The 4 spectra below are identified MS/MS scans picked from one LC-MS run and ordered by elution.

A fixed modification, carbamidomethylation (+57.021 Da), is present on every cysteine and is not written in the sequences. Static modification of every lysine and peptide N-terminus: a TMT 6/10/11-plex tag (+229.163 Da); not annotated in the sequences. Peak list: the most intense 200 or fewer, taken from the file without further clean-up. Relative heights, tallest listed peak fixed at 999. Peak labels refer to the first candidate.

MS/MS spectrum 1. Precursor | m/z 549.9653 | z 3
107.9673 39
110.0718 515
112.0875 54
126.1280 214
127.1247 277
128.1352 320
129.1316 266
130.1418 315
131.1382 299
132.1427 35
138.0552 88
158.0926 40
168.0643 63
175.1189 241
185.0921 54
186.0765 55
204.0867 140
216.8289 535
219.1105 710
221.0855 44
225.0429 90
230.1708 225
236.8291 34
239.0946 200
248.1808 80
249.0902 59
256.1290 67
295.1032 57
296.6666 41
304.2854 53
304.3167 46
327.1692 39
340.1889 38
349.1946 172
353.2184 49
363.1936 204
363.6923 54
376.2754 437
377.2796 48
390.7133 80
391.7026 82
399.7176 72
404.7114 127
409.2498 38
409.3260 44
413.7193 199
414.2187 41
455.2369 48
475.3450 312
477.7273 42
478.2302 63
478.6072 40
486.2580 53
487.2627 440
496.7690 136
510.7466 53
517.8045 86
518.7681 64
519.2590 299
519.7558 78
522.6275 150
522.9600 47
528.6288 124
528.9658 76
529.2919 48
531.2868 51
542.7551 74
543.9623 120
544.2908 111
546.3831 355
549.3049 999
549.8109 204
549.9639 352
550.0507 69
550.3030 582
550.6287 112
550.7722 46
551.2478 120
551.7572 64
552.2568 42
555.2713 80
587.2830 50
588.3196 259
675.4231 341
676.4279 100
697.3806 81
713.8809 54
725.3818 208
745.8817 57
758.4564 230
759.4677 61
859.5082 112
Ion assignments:
* 376.2754 = y1 +K
* 475.3450 = y2 +V
* 546.3831 = y3 +A
* 675.4231 = y4 +E
* 588.3196 = b3 +QET
* 725.3818 = b4 +H
* 363.1936 = b4 2+
* 413.7193 = b5 2+ +T
* 551.7572 = b7 2+ +M[Oxidation]E
* 587.2830 = b8 2+ +A
* 859.5082 = y6-CH4SO
* 404.7114 = b5-H2O 2+
* 478.2302 = b6-H2O 2+
* 542.7551 = b7-H2O 2+
* 697.3806 = a4
* 528.6288 = prec-CH4SO 3+
* 543.9623 = prec-H2O 3+
* 549.9639 = prec 3+
* 249.0902 = internal-TM[Oxidation]
* 110.0718 = H immonium
* 230.1708 = whole tag
* 126.1280 = reporter ion
* 127.1247 = reporter ion
* 128.1352 = reporter ion
* 129.1316 = reporter ion
* 130.1418 = reporter ion
* 131.1382 = reporter ion
* 132.1427 = reporter ion M+1
* 363.6923 = b4 2+ M+1
* 377.2796 = y1 M+1
* 414.2187 = b5 2+ M+1
* 528.9658 = prec-CH4SO 3+ M+1
* 550.3030 = prec 3+ M+1
* 552.2568 = b7 2+ M+1
* 676.4279 = y4 M+1
Best hit: QETHTM[Oxidation]EAVK, probability 99%
Formula: C64[13C]8H120N16[15N]2O23S
Cleavages seen: 7 of 9
Protein's organism: Rattus norvegicus

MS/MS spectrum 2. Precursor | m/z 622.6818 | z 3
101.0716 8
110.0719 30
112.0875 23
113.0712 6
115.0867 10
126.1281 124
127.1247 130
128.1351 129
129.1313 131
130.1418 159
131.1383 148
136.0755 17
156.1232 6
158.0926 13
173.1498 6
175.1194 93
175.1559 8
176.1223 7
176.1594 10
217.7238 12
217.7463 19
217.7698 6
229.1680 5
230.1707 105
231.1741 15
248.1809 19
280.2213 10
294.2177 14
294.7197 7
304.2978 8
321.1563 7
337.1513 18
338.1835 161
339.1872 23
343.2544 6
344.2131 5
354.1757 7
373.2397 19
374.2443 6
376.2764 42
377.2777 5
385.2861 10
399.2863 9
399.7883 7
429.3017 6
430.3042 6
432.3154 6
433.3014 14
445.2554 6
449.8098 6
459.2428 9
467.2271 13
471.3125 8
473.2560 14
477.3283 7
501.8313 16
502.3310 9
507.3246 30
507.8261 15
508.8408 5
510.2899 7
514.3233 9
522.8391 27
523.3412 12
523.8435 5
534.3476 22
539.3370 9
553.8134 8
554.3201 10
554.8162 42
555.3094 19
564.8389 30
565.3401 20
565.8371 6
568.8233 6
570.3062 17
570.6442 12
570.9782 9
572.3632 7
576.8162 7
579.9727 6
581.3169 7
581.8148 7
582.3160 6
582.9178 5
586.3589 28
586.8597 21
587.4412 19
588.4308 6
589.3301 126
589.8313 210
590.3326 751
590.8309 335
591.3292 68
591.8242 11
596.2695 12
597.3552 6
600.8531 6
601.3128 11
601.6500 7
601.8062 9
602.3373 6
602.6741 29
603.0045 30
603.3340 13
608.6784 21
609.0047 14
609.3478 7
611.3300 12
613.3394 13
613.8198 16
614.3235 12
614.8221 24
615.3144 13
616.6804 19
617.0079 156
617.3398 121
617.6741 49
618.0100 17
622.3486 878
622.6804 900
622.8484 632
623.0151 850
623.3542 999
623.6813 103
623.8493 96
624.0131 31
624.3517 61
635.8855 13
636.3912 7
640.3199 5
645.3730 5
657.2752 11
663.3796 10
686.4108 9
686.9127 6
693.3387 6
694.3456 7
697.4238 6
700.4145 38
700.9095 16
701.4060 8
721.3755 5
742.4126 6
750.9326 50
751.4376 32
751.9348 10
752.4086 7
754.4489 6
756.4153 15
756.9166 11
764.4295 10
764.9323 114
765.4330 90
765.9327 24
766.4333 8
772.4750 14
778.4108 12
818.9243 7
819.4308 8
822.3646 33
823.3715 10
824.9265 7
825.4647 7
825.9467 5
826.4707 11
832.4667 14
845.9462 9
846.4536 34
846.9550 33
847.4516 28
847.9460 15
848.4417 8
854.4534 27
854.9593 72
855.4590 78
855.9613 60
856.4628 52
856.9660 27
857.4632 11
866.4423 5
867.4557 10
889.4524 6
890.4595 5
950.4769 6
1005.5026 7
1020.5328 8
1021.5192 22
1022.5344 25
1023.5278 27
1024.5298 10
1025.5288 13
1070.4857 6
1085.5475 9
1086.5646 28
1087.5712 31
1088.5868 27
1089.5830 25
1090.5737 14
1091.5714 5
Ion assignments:
* 175.1194 = y1 +R
* 338.1835 = y2 +Y
* 467.2271 = y3 +E
* 596.2695 = y4 +E
* 822.3646 = y6 +PE
* 294.2177 = b1 2+ +K
* 522.8391 = b5 2+
* 635.8855 = b7 2+ +PE
* 700.4145 = b8 2+ +E
* 764.9323 = b9 2+ +E
* 846.4536 = b10 2+ +Y
* 158.0926 = y1-NH3
* 321.1563 = y2-NH3
* 514.3233 = b5-NH3 2+
* 756.4153 = b9-NH3 2+
* 616.6804 = prec-H2O 3+
* 617.0079 = prec-NH3 3+
* 622.6804 = prec 3+
* 112.0875 = R-NH3 immonium
* 136.0755 = Y immonium
* 230.1707 = whole tag
* 126.1281 = reporter ion
* 127.1247 = reporter ion
* 128.1351 = reporter ion
* 129.1313 = reporter ion
* 130.1418 = reporter ion
* 131.1383 = reporter ion
* 176.1223 = y1 M+1
* 231.1741 = whole tag M+1
* 294.7197 = b1 2+ M+1
* 339.1872 = y2 M+1
* 523.3412 = b5 2+ M+1
* 523.8435 = b5 2+ M+2
* 617.3398 = prec-NH3 3+ M+1
* 617.6741 = prec-NH3 3+ M+2
* 618.0100 = prec-NH3 3+ M+3
* 623.0151 = prec 3+ M+1
* 623.3542 = prec 3+ M+2
* 636.3912 = b7 2+ M+1
* 756.9166 = b9-NH3 2+ M+1
* 765.4330 = b9 2+ M+1
* 765.9327 = b9 2+ M+2
* 766.4333 = b9 2+ M+3
* 823.3715 = y6 M+1
* 846.9550 = b10 2+ M+1
* 847.4516 = b10 2+ M+2
* 847.9460 = b10 2+ M+3
Best hit: KFPGRPEEEYR, probability 99%
Formula: C79[13C]8H134N20[15N]2O23
Cleavages seen: 6 of 10
Protein's organism: Rattus norvegicus

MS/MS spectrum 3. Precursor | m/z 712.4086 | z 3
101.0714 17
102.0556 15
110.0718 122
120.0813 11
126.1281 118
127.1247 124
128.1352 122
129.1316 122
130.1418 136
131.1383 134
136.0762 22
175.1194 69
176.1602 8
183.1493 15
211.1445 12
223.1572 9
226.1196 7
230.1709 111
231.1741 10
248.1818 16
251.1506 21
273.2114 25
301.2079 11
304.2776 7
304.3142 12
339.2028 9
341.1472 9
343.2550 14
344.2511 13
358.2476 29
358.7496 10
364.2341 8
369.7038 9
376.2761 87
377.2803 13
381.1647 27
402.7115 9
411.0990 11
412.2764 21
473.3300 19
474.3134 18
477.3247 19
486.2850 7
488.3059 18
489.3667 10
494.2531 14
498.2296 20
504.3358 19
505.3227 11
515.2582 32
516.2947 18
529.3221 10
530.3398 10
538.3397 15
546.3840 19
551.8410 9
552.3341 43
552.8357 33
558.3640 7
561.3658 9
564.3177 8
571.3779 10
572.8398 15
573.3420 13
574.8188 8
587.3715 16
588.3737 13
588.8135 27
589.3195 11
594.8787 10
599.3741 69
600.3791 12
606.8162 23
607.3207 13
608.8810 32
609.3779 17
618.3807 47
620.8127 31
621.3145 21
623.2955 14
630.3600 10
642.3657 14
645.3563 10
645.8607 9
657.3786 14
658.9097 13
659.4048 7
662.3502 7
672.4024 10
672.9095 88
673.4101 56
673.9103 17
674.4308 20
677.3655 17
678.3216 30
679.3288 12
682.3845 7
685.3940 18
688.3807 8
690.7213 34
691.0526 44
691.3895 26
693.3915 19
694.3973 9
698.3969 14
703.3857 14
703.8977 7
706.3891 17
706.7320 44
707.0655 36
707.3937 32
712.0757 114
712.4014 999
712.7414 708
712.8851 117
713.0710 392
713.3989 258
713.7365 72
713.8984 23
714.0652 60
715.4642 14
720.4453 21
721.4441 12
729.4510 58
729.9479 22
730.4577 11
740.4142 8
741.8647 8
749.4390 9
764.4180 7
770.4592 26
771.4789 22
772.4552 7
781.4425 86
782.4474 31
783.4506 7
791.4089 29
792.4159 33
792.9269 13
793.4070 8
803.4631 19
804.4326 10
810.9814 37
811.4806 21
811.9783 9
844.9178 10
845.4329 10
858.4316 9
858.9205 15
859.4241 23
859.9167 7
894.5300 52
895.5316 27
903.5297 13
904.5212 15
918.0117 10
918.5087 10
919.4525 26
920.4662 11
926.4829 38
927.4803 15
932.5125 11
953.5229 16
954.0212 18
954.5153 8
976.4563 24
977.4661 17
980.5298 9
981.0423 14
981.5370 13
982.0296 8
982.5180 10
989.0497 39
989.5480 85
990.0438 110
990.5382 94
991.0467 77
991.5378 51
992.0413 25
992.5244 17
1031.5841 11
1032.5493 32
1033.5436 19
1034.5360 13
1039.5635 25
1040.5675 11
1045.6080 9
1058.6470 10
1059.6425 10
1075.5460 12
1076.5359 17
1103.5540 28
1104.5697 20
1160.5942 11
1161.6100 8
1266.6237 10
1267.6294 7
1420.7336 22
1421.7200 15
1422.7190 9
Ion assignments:
* 175.1194 = y1 +R
* 515.2582 = y4 +PNE
* 678.3216 = y5 +Y
* 791.4089 = y6 +I
* 919.4525 = y7 +Q
* 1032.5493 = y8 +L
* 1160.5942 = y9 +Q
* 662.3502 = y10 2+ +Y
* 1420.7336 = y11 +P
* 918.0117 = y13 2+ +GK
* 301.2079 = b1 +A
* 358.2476 = b3 2+ +GK
* 488.3059 = b5 2+ +PY
* 552.3341 = b6 2+ +Q
* 608.8810 = b7 2+ +L
* 672.9095 = b8 2+ +Q
* 729.4510 = b9 2+ +I
* 810.9814 = b10 2+ +Y
* 981.0423 = b13 2+ +PNE
* 498.2296 = y4-NH3
* 720.4453 = b9-H2O 2+
* 273.2114 = a1
* 706.7320 = prec-NH3 3+
* 712.4014 = prec 3+
* 341.1472 = internal-PNE
* 618.3807 = internal-KPY
* 101.0714 = Q immonium
* 102.0556 = E immonium
* 136.0762 = Y immonium
* 230.1709 = whole tag
* 126.1281 = reporter ion
* 127.1247 = reporter ion
* 128.1352 = reporter ion
* 129.1316 = reporter ion
* 130.1418 = reporter ion
* 131.1383 = reporter ion
* 231.1741 = whole tag M+1
* 358.7496 = b3 2+ M+1
* 552.8357 = b6 2+ M+1
* 609.3779 = b7 2+ M+1
* 673.4101 = b8 2+ M+1
* 673.9103 = b8 2+ M+2
* 679.3288 = y5 M+1
* 707.0655 = prec-NH3 3+ M+1
* 707.3937 = prec-NH3 3+ M+2
* 712.7414 = prec 3+ M+1
* 713.0710 = prec 3+ M+2
* 713.3989 = prec 3+ M+3
* 729.9479 = b9 2+ M+1
* 811.4806 = b10 2+ M+1
* 811.9783 = b10 2+ M+2
* 918.5087 = y13 2+ M+1
* 981.5370 = b13 2+ M+1
* 1033.5436 = y8 M+1
Best hit: AGKPYQLQIYPNER, probability 99%
Formula: C92[13C]8H157N23[15N]2O26
Cleavages seen: 10 of 13

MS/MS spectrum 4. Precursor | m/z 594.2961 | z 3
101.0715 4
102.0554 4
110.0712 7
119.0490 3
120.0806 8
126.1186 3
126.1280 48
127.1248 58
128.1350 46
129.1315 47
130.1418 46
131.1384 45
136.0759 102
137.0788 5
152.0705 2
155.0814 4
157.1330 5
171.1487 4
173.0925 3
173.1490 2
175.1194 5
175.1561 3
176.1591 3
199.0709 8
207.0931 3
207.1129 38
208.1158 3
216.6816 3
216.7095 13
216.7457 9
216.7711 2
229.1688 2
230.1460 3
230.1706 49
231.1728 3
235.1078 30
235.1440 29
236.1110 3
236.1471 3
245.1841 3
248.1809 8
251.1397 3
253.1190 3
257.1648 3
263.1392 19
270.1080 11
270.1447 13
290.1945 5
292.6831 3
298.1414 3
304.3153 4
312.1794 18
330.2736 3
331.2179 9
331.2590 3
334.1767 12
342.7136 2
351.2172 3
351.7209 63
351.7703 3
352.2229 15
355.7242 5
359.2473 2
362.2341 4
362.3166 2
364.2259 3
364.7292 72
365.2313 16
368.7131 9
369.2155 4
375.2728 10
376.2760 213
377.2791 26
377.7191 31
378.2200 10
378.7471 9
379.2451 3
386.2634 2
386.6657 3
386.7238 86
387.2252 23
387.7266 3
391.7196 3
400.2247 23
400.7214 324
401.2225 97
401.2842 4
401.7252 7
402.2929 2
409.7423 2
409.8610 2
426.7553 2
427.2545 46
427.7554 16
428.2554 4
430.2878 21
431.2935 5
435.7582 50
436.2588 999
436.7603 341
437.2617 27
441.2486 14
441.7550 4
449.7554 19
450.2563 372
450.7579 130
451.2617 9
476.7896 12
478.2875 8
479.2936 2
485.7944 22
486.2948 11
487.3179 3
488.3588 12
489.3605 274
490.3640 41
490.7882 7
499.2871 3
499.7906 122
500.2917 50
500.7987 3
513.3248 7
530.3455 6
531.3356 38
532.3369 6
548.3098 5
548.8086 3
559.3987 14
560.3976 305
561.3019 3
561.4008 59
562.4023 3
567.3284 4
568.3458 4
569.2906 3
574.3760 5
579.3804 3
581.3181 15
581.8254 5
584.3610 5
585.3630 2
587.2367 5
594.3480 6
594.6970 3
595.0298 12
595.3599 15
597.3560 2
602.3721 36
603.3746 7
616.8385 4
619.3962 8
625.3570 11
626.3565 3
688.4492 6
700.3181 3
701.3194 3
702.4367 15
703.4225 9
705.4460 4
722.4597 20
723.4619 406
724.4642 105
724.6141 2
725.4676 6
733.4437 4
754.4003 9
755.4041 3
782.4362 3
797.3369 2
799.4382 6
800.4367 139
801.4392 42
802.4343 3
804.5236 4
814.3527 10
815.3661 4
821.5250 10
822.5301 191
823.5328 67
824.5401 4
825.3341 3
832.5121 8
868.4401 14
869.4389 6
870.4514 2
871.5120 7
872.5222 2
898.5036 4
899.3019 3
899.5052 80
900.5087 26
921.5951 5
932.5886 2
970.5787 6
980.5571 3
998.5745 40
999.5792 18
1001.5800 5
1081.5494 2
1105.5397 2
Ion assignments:
* 175.1194 = y1 +R
* 312.1794 = y2 +H
* 587.2367 = y4 +CD
* 700.3181 = y5 +L
* 814.3527 = y6 +N
* 331.2179 = b1 +T
* 478.2875 = b2 +F
* 625.3570 = b3 +F
* 754.4003 = b4 +E
* 868.4401 = b5 +N
* 1081.5494 = b7 +VN
* 797.3369 = y6-NH3
* 597.3560 = a3
* 102.0554 = E immonium
* 110.0712 = H immonium
* 120.0806 = F immonium
* 230.1706 = whole tag
* 126.1186 = reporter ion
* 126.1280 = reporter ion
* 127.1248 = reporter ion
* 128.1350 = reporter ion
* 129.1315 = reporter ion
* 130.1418 = reporter ion
* 131.1384 = reporter ion
* 231.1728 = whole tag M+1
* 479.2936 = b2 M+1
* 626.3565 = b3 M+1
* 701.3194 = y5 M+1
* 755.4041 = b4 M+1
* 869.4389 = b5 M+1
Best hit: TFFENVNLCDHR, probability 90%
Formula: C75[13C]4H118N21[15N]O23S
Cleavages seen: 10 of 11

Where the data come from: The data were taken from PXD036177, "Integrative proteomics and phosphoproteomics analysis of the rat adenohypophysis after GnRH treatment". The biological source of the sample is Rattus norvegicus. The sample: material: adenohypophysis; multiplexed conditions: negative control and GnRH (gonadorelin) treated. Proteolysis: trypsin. The instrument in this experiment was Q Exactive HF; ions were fragmented by HCD.